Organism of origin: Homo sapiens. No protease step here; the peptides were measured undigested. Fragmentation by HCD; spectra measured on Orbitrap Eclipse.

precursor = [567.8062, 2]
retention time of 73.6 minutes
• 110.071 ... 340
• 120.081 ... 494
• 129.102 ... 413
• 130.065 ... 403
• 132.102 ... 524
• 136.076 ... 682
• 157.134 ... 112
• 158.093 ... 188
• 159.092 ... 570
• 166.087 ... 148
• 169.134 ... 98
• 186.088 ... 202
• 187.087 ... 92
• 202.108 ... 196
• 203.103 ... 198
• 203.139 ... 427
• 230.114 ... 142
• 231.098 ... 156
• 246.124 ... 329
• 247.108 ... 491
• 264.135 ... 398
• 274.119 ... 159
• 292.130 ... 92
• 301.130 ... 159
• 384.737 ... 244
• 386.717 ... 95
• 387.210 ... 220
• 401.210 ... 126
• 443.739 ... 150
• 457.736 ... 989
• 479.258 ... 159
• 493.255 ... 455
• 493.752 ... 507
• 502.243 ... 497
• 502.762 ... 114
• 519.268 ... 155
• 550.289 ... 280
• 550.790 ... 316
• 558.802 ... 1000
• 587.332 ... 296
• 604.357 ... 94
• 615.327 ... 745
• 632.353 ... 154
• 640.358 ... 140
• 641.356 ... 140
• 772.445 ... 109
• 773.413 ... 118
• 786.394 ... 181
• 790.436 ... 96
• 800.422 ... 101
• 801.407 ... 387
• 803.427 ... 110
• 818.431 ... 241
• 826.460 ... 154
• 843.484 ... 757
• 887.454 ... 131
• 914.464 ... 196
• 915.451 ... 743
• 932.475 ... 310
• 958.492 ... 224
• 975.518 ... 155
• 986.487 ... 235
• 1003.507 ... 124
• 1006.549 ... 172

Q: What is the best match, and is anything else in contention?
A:
* QYARIWNAL, 99%

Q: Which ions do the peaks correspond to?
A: 132.102 -> y1; 136.076 -> imm. Y; 158.093 -> int NA-CO; 159.092 -> imm. W; 186.088 -> int NA; 203.139 -> y2; 264.135 -> a2; 274.119 -> b2-H2O; 292.130 -> b2; 301.130 -> int WN; 401.210 -> b6-NH3++; 457.736 -> b7-H2O++; 493.255 -> b8-H2O++; 493.752 -> b8-H2O++ M+1; 502.243 -> b4-NH3; 519.268 -> b4; 558.802 -> precursor-H2O++; 604.357 -> a5; 615.327 -> b5-NH3; 632.353 -> b5; 772.445 -> y6; 790.436 -> a6; 800.422 -> b6-H2O; 801.407 -> b6-NH3; 818.431 -> b6; 826.460 -> y7-NH3; 843.484 -> y7; 914.464 -> b7-H2O; 915.451 -> b7-NH3; 932.475 -> b7; 975.518 -> a8; 986.487 -> b8-NH3; 1003.507 -> b8; 1006.549 -> y8

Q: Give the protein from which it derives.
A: HEAT repeat-containing protein 6 (HEATR6, Q6AI08), residues 1038 to 1046.